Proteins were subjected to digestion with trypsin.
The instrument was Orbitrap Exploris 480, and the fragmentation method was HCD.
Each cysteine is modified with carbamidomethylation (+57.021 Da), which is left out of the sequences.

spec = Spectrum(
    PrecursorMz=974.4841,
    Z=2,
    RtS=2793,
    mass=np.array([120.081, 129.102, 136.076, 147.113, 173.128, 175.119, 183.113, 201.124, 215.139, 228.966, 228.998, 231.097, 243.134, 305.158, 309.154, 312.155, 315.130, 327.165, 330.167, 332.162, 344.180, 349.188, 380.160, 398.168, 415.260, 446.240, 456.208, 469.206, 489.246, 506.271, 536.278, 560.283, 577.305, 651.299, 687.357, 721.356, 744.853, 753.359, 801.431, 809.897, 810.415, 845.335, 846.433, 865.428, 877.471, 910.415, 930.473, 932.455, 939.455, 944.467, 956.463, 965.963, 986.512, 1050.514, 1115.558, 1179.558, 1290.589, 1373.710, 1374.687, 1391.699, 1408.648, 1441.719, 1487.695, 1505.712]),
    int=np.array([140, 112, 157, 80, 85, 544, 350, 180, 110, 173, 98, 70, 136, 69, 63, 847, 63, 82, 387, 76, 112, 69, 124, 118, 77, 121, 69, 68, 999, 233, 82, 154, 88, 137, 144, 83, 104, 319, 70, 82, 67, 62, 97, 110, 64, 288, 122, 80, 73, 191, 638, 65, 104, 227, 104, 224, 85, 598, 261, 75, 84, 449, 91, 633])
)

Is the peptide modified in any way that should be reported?
Yes. To be listed: oxidation on M15.

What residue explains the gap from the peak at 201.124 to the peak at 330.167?
The gap amounts to 129.043; the matching residue is glutamate (E) at residue mass 129.043.

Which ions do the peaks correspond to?
y1-H2O at 129.10, y1 at 147.11, a2 at 173.13, b2-H2O at 183.11, b2 at 201.12, PTQ-H2O internal at 309.15, b3-H2O at 312.16, QEG internal at 315.13, PTQ internal at 327.17, b3 at 330.17, TEL internal at 344.18, PTQE internal at 456.21, y4 at 536.28, y5 at 651.30, y13-CH4SO++ at 721.36, y13-NH3++ at 744.85, y13++ at 753.36, y7-CH4SO at 801.43, y14++ at 809.90, y7 at 865.43, prec-NH3++ at 965.96, y9-CH4SO at 986.51, y9 at 1050.51, y10-CH4SO at 1115.56, y10 at 1179.56, y11-NH3 at 1290.59, y12 at 1408.65, y13-CH4SO at 1441.72, y13-H2O at 1487.70, y13 at 1505.71

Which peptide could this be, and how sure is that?
1. VTELPTQEGQTLDEM(+15.99)IK, probability 0.99

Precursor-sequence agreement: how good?
Taking 974.4826 as the calculated m/z, the error equals +1.5 ppm.

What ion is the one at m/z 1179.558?
It is y10 at m/z 1179.558: the last 10 residues (EGQTLDEMIK), charge 1+.

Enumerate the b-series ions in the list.
b2 and b3.